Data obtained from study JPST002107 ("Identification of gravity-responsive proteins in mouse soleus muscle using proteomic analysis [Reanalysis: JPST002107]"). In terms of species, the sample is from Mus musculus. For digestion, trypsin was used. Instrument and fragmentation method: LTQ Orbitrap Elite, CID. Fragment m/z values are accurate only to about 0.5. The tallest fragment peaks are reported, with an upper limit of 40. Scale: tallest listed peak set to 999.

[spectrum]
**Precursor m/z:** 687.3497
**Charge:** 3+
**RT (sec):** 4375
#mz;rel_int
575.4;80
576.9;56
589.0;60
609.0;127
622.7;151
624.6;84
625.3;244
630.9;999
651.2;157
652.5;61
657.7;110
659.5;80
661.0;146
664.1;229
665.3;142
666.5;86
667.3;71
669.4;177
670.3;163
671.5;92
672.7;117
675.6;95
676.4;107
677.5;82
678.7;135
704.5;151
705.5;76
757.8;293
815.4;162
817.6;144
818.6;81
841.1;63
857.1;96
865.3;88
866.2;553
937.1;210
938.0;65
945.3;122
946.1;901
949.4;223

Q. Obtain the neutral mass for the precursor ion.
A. M = (m/z − 1.00728) × 3 = 2059.027 Da.

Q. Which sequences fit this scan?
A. AVC(cam)TDGKLFNHLETIWR
How sure: secure, 99%
Also possible: none

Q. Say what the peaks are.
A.
| m/z | ion |
|---|---|
| 575.4 | y4 |
| 630.9 | y15³⁺ |
| 704.5 | y5 |
| 705.5 | y5 M+1 |
| 817.6 | y6 |
| 818.6 | y6 M+1 |

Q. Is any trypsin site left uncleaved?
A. The peptide has 1, after K7.

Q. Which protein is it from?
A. Coenzyme Q-binding protein COQ10 homolog B, mitochondrial (Coq10a, E9Q3H6), residues 171 to 187.

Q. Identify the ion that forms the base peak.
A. m/z 630.9 corresponds to y15³⁺, i.e. the last 15 residues (CTDGKLFNHLETIWR), charge 3+.

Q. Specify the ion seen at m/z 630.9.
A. m/z 630.9 is y15³⁺: the last 15 residues (CTDGKLFNHLETIWR), charge 3+.